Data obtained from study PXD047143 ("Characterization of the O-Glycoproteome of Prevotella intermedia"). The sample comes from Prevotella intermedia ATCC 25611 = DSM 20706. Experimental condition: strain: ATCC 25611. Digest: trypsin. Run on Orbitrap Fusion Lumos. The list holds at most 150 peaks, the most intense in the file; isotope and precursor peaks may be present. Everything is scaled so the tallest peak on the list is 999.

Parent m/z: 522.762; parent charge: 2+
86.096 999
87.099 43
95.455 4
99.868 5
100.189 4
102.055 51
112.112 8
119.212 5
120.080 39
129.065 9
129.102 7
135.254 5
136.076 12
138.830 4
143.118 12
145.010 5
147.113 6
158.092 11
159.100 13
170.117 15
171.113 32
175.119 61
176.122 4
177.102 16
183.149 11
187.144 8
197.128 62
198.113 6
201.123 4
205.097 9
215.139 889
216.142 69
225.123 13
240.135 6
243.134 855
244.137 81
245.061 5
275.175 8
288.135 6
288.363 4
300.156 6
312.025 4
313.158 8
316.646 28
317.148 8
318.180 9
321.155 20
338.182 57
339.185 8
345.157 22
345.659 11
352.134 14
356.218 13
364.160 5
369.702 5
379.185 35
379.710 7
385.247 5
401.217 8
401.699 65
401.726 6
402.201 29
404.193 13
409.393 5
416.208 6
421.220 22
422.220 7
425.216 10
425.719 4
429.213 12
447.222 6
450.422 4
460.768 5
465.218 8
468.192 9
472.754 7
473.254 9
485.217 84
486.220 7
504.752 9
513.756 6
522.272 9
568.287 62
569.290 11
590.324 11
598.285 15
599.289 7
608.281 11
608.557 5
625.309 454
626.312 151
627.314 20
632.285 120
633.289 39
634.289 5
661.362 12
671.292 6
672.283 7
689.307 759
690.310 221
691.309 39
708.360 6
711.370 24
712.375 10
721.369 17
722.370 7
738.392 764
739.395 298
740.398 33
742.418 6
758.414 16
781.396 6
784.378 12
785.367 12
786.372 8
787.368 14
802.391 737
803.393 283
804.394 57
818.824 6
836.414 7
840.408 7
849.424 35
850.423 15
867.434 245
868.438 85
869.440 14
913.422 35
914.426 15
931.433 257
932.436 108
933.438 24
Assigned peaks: 86.096 [imm. L/I]; 87.099 [imm. L/I isotope]; 102.055 [imm. E]; 120.080 [imm. F]; 136.076 [imm. Y]; 143.118 [internal IG-CO]; 158.092 [y1-NH3]; 171.113 [internal IG]; 175.119 [y1]; 176.122 [y1 isotope]; 177.102 [internal GF-CO]; 205.097 [internal GF]; 215.139 [a2]; 216.142 [a2 isotope]; 225.123 [b2-H2O]; 243.134 [b2]; 244.137 [b2 isotope]; 300.156 [internal EIG]; 313.158 [y5-CH4SO²⁺]; 316.646 [y4²⁺]; 317.148 [y4²⁺ isotope]; 318.180 [internal IGF]; 321.155 [y2-NH3]; 338.182 [y2]; 339.185 [y2 isotope]; 345.157 [y5²⁺]; 345.659 [y5²⁺ isotope]; 352.134 [internal GFM(ox)]; 356.218 [b3]; 369.702 [y6-CH4SO²⁺]; 401.699 [y6²⁺]; 402.201 [y6²⁺ isotope]; 421.220 [y3-CH4SO]; 422.220 [y3-CH4SO isotope]; 447.222 [internal EIGF]; 465.218 [internal IGFM(ox)]; 468.192 [y3-NH3]; 485.217 [y3]; 486.220 [y3 isotope]; 513.756 [parent-H2O²⁺]; 568.287 [y4-CH4SO]; 569.290 [y4-CH4SO isotope]; 625.309 [y5-CH4SO]; 626.312 [y5-CH4SO isotope]; 627.314 [y5-CH4SO 2nd isotope]; 632.285 [y4]; 633.289 [y4 isotope]; 634.289 [y4 2nd isotope]; 672.283 [y5-NH3]; 689.307 [y5]; 690.310 [y5 isotope]; 691.309 [y5 2nd isotope]; 738.392 [y6-CH4SO]; 739.395 [y6-CH4SO isotope]; 740.398 [y6-CH4SO 2nd isotope]; 785.367 [y6-NH3]; 786.372 [y6-NH3 isotope]; 802.391 [y6]; 803.393 [y6 isotope]; 804.394 [y6 2nd isotope]; 867.434 [y7-CH4SO]; 868.438 [y7-CH4SO isotope]; 869.440 [y7-CH4SO 2nd isotope]; 913.422 [y7-H2O]; 914.426 [y7-H2O isotope]; 931.433 [y7]; 932.436 [y7 isotope]; 933.438 [y7 2nd isotope]
Possible peptides: {"IEIGFM(ox)YR": "almost certain, 99%"}
Molecular formula: C48H73N11O13S; Matched intensity: 93%; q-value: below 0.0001